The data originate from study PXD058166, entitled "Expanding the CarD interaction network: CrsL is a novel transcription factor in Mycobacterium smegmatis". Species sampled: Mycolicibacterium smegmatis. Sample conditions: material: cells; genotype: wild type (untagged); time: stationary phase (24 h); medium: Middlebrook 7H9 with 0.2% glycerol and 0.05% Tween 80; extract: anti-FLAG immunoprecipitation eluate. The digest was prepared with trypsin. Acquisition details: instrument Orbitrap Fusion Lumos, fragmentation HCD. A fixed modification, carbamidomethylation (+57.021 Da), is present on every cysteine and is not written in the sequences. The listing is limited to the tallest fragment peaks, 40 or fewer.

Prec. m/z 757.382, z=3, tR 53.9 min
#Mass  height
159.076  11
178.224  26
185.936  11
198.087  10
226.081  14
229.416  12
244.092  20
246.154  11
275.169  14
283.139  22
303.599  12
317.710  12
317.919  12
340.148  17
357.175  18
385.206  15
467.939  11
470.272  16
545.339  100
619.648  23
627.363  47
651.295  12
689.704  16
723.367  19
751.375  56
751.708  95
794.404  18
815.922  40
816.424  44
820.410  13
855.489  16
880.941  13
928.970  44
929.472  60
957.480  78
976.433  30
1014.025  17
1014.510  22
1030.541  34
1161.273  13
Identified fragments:
- y2, 275.169
- y7, 855.489
- y10^2+, 627.363
- y13^2+, 815.922
- y15^2+, 928.970
- y16^2+, 957.480
- y17^2+, 1014.025
- b2, 244.092
- b3, 357.175
- b2-H2O, 226.081
- b3-NH3, 340.148
- precursor-H2O^3+, 751.375
- precursor-NH3^3+, 751.708
- y13^2+ isotope, 816.424
- y15^2+ isotope, 929.472
Peptide: QDLGPEFDDLREPLQELQK
Est. probability: 90%
Could also be: none
Modifications: none
Chemical formula: C99H156N26O35
Monoisotopic mass: 2269.1226 Da
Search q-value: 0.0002
From protein: Sec-independent protein translocase protein TatB (tatB, A0R2D1)
Residues the ladder does not order: Q1-D2, P5-E6, F7-D9, L10-E12, P13-L17, Q18-K19